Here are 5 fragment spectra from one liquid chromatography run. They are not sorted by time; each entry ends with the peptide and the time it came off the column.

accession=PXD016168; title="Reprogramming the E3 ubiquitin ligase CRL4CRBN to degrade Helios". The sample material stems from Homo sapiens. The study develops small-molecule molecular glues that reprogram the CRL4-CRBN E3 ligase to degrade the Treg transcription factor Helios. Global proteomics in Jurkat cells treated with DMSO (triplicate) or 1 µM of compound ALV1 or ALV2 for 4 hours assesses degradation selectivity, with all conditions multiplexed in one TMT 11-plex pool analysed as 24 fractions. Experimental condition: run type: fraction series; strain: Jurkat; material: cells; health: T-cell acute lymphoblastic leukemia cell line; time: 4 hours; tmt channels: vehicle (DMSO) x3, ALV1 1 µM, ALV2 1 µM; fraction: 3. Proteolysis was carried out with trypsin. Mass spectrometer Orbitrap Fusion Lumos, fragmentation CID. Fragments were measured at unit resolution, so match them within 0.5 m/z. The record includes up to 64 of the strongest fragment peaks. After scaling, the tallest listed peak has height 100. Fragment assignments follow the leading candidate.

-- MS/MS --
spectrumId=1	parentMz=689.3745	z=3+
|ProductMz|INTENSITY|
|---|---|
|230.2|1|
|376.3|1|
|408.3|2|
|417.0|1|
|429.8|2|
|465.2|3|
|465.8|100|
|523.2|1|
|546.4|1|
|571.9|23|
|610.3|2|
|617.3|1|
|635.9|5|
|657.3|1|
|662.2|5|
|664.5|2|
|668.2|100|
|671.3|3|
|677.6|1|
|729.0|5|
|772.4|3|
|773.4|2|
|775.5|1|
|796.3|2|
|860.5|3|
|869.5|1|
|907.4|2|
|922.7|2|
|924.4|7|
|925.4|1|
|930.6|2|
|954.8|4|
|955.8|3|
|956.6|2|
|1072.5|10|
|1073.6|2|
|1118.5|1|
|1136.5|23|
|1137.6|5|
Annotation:
- 610.3: y3
- 924.4: y6
- 1136.5: y8
- 408.3: b3++
- 930.6: b4
- 465.8: b4++
- 571.9: b6++
- 635.9: b7++
- 729.0: b9++
- 772.4: b10++
- 860.5: y11-H2O++
- 925.4: y6 13C
- 1137.6: y8 13C
Assignment: (tmt)-VK(tmt)EDPDQGESM(ox)K(tmt)
ID confidence: almost certain
RT (min): 18.0

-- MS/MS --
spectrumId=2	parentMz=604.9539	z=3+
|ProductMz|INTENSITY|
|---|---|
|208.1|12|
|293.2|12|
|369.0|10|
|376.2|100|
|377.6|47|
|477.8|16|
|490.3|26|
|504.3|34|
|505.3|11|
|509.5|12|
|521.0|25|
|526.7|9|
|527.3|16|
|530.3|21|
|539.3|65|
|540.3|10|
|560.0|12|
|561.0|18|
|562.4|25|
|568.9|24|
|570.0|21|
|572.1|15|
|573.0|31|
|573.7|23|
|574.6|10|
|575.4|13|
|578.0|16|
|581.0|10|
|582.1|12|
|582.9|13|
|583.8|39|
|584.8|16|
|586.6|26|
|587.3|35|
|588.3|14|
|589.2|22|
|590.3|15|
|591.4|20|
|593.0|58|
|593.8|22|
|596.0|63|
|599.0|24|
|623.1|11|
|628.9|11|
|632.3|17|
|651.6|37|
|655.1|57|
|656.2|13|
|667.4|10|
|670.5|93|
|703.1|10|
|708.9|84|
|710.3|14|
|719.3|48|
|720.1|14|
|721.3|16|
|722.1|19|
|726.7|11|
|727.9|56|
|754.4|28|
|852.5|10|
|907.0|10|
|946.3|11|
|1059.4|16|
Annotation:
- 376.2: y1
- 539.3: y2
- 667.4: y3
- 754.4: y4
- 477.8: y6++
- 721.3: y10++
- 946.3: b8
- 1059.4: b9
- 530.3: b9++
- 573.7: b10++
- 719.3: b12++
- 628.9: b11-H2O++
- 540.3: y2 13C
Assignment: NEEENENSISQYK(tmt)
ID confidence: almost certain
RT (min): 24.6

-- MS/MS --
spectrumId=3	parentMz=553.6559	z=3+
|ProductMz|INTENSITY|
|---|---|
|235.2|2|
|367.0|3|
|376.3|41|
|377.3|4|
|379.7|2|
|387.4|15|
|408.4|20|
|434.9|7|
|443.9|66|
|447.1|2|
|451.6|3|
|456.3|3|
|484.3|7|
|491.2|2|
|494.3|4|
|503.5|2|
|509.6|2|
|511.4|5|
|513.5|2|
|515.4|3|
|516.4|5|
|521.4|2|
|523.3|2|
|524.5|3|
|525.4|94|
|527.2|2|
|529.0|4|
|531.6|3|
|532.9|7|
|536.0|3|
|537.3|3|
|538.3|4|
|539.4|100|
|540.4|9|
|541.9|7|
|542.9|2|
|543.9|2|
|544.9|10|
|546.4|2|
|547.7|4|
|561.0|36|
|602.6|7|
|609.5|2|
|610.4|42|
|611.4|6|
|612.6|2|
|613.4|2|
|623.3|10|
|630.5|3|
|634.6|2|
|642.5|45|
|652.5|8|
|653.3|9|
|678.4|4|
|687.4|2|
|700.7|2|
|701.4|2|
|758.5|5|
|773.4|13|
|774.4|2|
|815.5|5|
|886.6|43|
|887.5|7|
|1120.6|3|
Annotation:
- 376.3: y1
- 539.4: y2
- 610.4: y3
- 773.4: y4
- 387.4: y4++
- 515.4: y8++
- 630.5: b4
- 687.4: b5
- 758.5: b6
- 379.7: b6++
- 815.5: b7
- 408.4: b7++
- 886.6: b8
- 443.9: b8++
- 525.4: b9++
- 1120.6: b10
- 561.0: b10++
- 642.5: b11++
- 521.4: y2-H2O
- 377.3: y1 13C
- 540.4: y2 13C
- 611.4: y3 13C
- 774.4: y4 13C
- 887.5: b8 13C
Assignment: (tmt)-LSTVGAGAYAYK(tmt)
ID confidence: almost certain
RT (min): 89.3

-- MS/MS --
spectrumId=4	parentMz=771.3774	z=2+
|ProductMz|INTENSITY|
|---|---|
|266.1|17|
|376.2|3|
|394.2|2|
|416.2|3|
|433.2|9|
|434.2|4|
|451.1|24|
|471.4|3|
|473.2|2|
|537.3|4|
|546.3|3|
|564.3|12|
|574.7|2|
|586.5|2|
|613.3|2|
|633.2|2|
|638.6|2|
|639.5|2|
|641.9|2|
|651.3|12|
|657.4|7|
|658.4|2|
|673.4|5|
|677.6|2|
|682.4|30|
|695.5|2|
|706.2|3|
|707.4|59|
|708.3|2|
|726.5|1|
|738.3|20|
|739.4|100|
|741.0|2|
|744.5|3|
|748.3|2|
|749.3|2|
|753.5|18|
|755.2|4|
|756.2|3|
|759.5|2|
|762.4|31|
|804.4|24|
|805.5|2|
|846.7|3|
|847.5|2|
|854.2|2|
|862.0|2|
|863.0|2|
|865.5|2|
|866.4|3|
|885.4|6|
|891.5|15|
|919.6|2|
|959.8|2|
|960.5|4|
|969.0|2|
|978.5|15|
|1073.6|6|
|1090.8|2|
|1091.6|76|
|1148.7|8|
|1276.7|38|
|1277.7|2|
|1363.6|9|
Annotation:
- 266.1: y2
- 394.2: y3
- 451.1: y4
- 564.3: y5
- 651.3: y6
- 738.3: y7
- 885.4: y8
- 471.4: b2
- 586.5: b3
- 657.4: b4
- 804.4: b5
- 891.5: b6
- 978.5: b7
- 1091.6: b8
- 1148.7: b9
- 1276.7: b10
- 1363.6: b11
- 376.2: y3-H2O
- 433.2: y4-H2O
- 546.3: y5-H2O
- 639.5: b4-H2O
- 960.5: b7-H2O
- 1073.6: b8-H2O
- 762.4: precursor-H2O++
- 658.4: b4 13C
- 805.5: b5 13C
- 1277.7: b10 13C
Assignment: (tmt)-LQDAFSSIGQSC(cam)
ID confidence: almost certain
RT (min): 121.1

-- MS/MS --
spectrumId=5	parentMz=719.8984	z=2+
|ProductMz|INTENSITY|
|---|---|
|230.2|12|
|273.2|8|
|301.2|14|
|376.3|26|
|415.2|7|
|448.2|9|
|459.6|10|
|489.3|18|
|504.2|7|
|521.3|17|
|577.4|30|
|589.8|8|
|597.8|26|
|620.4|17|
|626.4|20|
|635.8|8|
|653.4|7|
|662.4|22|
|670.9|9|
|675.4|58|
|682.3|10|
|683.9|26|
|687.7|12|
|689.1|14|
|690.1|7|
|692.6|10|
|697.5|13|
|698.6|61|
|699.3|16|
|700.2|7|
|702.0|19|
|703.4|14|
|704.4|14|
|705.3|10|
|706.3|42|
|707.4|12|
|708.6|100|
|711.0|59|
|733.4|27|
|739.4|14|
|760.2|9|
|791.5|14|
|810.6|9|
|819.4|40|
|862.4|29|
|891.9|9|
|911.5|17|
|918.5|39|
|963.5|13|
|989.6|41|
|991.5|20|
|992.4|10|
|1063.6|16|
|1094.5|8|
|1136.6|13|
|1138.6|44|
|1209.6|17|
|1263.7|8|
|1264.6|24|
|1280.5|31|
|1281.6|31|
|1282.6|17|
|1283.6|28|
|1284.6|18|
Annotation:
- 521.3: y4
- 620.4: y5
- 733.4: y6
- 862.4: y7
- 991.5: y8
- 1138.6: y9
- 301.2: b1
- 448.2: b2
- 577.4: b3
- 706.3: b4
- 819.4: b5
- 918.5: b6
- 989.6: b7
- 1136.6: b8
- 1264.6: b9
- 504.2: y4-NH3
- 273.2: a1
- 711.0: precursor-H2O++
- 707.4: b4 13C
- 992.4: y8 13C
Assignment: (tmt)-AFEELVAFQR
ID confidence: almost certain
RT (min): 135.3